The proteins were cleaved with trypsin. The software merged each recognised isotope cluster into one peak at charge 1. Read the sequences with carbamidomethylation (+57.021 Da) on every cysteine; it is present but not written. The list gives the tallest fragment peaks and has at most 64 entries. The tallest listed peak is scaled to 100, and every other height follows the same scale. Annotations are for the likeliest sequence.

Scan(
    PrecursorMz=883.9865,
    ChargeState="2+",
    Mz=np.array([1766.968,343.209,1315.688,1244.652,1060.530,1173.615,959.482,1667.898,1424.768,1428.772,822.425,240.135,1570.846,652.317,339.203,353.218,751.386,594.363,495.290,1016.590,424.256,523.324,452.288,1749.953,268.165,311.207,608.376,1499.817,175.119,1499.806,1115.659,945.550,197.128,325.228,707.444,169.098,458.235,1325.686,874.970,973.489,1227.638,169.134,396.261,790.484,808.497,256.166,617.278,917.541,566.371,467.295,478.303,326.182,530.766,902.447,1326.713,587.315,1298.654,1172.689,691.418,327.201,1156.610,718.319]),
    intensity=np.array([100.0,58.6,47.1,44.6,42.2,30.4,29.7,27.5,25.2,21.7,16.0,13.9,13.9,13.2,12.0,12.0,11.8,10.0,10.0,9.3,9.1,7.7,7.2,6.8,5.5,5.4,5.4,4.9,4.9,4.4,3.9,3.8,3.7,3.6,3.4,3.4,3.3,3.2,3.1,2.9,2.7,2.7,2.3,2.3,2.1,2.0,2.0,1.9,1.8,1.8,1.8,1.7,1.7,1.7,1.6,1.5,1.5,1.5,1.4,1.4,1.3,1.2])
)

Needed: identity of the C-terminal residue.
R, that is, arginine.

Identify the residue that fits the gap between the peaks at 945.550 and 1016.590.
The distance between the peaks is 71.040, which fits the residue mass of alanine (A), 71.037.

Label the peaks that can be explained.
169.098,internal-PA
169.134,a2
175.119,y1
197.128,b2
240.135,internal-PAA
256.166,internal-AAL
268.165,b3
311.207,a4
326.182,y3-17
327.201,internal-AALA
339.203,b4
343.209,y3
353.218,internal-PAAL
424.256,internal-PAALA
452.288,b5
458.235,y4
495.290,internal-PAALAA
523.324,b6
530.766,y10^2+
566.371,a7
587.315,y11^2+
594.363,b7
652.317,y6
707.444,b8
751.386,y7
790.484,b9-18
808.497,b9
822.425,y8
945.550,b10
959.482,y9
1016.590,b11
1060.530,y10
1115.659,b12
1172.689,b13
1173.615,y11
1244.652,y12
1298.654,y13-17
1315.688,y13
1424.768,b15
1428.772,y14
1499.806,y15
1570.846,y16
1667.898,y17
1766.968,parent

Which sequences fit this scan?
- VPAALAALTHAVGHDPAR (99%)

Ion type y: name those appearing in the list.
y1, y3, y4, y6, y7, y8, y9, y10, y11, y12, y13, y14, y15, y16 and y17.

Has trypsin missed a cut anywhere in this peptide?
The peptide contains none.

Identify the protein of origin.
Hypoxia up-regulated protein 1 (LOC113508064, A0A7E5X2D5, Trichoplusia ni), residues 380 to 397.